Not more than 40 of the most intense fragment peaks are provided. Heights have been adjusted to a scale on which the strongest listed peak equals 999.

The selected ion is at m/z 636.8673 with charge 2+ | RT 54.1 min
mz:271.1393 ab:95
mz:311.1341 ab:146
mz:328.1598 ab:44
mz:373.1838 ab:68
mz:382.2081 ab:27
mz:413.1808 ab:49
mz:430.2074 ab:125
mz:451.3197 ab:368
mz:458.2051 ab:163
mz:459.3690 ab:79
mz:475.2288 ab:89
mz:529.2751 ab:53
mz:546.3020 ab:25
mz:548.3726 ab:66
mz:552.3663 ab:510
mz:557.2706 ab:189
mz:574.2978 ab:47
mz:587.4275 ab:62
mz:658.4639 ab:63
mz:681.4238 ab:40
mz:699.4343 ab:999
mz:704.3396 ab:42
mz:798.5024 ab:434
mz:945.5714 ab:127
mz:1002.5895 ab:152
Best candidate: GNVGFVFTK(tmtpro)
Probability: 99%
Modifications: a TMTpro tag on K9
Elemental formula: C54[13C]7H94N12[15N]2O15
Theoretical neutral mass: 1271.7199 Da
Bonds covered: 6 of 8
Neutral mass: 1271.720 Da
Fragment ions:
b3: 271.14
b4-NH3: 311.13
b4: 328.16
y1: 451.32
b5-NH3: 458.21
b5: 475.23
a6: 546.30
y2: 552.37
b6-NH3: 557.27
b6: 574.30
y3-H2O: 681.42
y3: 699.43
b7-NH3: 704.34
y4: 798.50
y5: 945.57
y6: 1002.59

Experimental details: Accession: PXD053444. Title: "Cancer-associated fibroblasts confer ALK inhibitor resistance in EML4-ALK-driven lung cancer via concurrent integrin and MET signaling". The sample was taken from Homo sapiens. Sample conditions: run type: fraction series; extract: whole proteome (no phospho-enrichment); tmt channels: vehicle (DMSO) or ALK inhibitor (AL1), monoculture or coculture with fibroblasts, 4 replicates each; fraction: 18. Protease for the digest: trypsin. Acquired on Q Exactive.